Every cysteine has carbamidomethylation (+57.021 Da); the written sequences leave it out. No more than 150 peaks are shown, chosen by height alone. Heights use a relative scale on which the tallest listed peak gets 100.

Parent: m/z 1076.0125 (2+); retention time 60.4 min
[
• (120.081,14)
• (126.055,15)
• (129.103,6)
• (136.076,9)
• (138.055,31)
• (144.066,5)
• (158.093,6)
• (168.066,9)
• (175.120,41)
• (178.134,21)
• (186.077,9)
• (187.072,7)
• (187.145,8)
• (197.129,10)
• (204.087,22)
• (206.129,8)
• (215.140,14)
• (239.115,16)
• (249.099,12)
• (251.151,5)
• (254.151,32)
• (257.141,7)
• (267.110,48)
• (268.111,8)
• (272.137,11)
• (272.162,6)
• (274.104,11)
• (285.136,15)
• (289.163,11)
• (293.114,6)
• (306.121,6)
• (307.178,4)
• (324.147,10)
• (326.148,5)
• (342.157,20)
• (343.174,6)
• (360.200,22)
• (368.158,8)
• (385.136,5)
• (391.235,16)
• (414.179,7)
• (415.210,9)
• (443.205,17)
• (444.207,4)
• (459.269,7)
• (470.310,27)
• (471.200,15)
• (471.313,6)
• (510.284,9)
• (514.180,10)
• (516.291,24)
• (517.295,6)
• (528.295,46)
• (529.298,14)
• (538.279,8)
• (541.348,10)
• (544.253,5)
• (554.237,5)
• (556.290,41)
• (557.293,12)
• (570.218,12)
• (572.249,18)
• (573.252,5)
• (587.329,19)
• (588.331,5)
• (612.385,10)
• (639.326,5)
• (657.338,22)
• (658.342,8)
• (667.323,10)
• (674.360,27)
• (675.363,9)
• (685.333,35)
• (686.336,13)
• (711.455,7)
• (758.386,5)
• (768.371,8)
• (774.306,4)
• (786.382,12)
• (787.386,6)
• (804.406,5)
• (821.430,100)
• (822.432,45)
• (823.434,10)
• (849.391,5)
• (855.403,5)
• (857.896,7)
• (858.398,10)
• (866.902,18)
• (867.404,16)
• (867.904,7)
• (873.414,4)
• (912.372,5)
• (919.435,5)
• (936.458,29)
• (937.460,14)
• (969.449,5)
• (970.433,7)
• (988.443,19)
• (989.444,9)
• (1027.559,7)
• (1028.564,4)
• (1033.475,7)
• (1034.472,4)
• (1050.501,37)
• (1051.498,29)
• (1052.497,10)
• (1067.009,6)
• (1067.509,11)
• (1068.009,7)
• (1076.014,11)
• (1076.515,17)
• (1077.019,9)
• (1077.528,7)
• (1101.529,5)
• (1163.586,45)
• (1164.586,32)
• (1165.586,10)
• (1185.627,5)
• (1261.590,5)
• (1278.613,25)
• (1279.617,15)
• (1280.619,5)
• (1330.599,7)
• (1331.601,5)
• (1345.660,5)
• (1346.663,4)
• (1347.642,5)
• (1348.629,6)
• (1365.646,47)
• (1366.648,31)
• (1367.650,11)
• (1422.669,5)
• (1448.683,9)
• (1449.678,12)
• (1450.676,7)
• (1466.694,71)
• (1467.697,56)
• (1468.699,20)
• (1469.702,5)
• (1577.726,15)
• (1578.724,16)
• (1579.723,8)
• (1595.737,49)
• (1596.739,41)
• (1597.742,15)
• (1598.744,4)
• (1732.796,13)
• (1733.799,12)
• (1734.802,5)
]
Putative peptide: LTGFHETSN[+0.9840]INDFSAGVANR (high)
Precursor error: +3.5 ppm
Intensity explained: 82%
Bonds covered: 18 of 19
Observed mass: 2150.010 Da
Stretches of unproven order: L1-T2
Fragment annotation:
ion	m/z
imm(F)	120.081
y1-NH3	158.093
y1	175.120
a2	187.145
b2-H2O	197.129
b2	215.140
int HE-CO	239.115
int HE-H2O	249.099
b3-H2O	254.151
int FH-CO	257.141
int HE	267.110
int HE M+1	268.111
y2-NH3	272.137
b3	272.162
int FH	285.136
y2	289.163
int GFH	342.157
y3-NH3	343.174
y3	360.200
int HET	368.158
int FHE	414.179
int TGFH	443.205
int TGFH M+1	444.207
y4	459.269
int GFHE	471.200
y5	516.291
y5 M+1	517.295
a5	528.295
a5 M+1	529.298
b5-H2O	538.279
b5	556.290
b5 M+1	557.293
y6	587.329
y6 M+1	588.331
y7-NH3	657.338
y7-NH3 M+1	658.342
b6-H2O	667.323
y7	674.360
y7 M+1	675.363
b6	685.333
b6 M+1	686.336
a7	758.386
b7-H2O	768.371
b7	786.382
b7 M+1	787.386
y8-NH3	804.406
y8	821.430
y8 M+1	822.432
y8 M+2	823.434
b8-H2O	855.403
y16-H2O 2+	857.896
y16-H2O 2+ M+1	858.398
y16 2+	866.902
y16 2+ M+1	867.404
y16 2+ M+2	867.904
b8	873.414
y9-NH3	919.435
y9	936.458
y9 M+1	937.460
b9-H2O	970.433
b9	988.443
b9 M+1	989.444
y10-NH3	1033.475
y10-NH3 M+1	1034.472
y10	1050.501
y10 M+1	1051.498
y10 M+2	1052.497
precursor-H2O 2+	1067.009
precursor-NH3 2+	1067.509
precursor-NH3 2+ M+1	1068.009
precursor 2+	1076.014
precursor 2+ M+1	1076.515
precursor 2+ M+2	1077.019
precursor 2+ M+3	1077.528
b10	1101.529
y11	1163.586
y11 M+1	1164.586
y11 M+2	1165.586
y12-NH3	1261.590
y12	1278.613
y12 M+1	1279.617
y12 M+2	1280.619
b12	1330.599
b12 M+1	1331.601
y13-H2O	1347.642
y13-NH3	1348.629
y13	1365.646
y13 M+1	1366.648
y13 M+2	1367.650
y14-H2O	1448.683
y14-NH3	1449.678
y14-NH3 M+1	1450.676
y14	1466.694
y14 M+1	1467.697
y14 M+2	1468.699
y14 M+3	1469.702
y15-H2O	1577.726
y15-NH3	1578.724
y15-NH3 M+1	1579.723
y15	1595.737
y15 M+1	1596.739
y15 M+2	1597.742
y15 M+3	1598.744
y16	1732.796
y16 M+1	1733.799
y16 M+2	1734.802

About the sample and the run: Experimental condition: organism: Mus musculus; material: brain; treatment: sialidase. Proteins were digested with trypsin. These are HCD spectra acquired on Orbitrap Fusion Lumos.